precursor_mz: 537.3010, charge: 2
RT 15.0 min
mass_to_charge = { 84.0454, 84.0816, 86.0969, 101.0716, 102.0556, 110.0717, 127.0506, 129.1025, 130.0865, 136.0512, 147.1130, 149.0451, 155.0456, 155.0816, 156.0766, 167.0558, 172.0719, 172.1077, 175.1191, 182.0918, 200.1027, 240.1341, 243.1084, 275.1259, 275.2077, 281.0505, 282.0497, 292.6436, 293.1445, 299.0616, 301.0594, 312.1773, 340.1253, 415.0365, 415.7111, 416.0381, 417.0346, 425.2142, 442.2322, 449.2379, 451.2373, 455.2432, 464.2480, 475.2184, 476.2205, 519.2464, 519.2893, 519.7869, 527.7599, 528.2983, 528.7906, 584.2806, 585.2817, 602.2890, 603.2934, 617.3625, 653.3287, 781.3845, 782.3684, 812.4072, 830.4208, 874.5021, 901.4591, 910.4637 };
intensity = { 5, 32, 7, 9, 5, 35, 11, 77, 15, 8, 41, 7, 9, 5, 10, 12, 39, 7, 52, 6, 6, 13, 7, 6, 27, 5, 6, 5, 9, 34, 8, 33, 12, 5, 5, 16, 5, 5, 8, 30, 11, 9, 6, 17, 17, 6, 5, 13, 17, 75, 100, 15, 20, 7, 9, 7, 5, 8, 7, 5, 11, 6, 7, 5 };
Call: QAEKNVEKK (near certain)
PTMs: none | Chemical formula: C45H80N14O16 | Error: -0.2 ppm | Backbone bonds with an ion: 4 of 8 | Protein match: Large ribosomal subunit protein uL13 (RPL13A, P40429) | Protein positions: 180-188
Marked peaks: y1 at 147.11, y2 at 275.21, y5 at 617.36, y7 at 874.50, b2 at 200.10, b8 2+ at 464.25, y1-H2O at 129.10, y1-NH3 at 130.09, b2-H2O at 182.09, b6-NH3 at 653.33, b7-H2O at 781.38, b7-NH3 at 782.37, b8-NH3 at 910.46, b8-H2O 2+ at 455.24, a1 at 101.07, a2 at 172.11, precursor-H2O 2+ at 528.30, precursor-NH3 2+ at 528.79, imm(E-H2O) at 84.05, imm(K-NH3) at 84.08, imm(E) at 102.06

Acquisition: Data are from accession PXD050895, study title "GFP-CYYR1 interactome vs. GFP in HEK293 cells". This sample is of Homo sapiens origin. Recorded for this sample: strain: HEK293; material: cell lysate; extract: GFP-Trap affinity pull-down. Proteins were digested with trypsin. Instrument and fragmentation method: Q Exactive HF-X, HCD.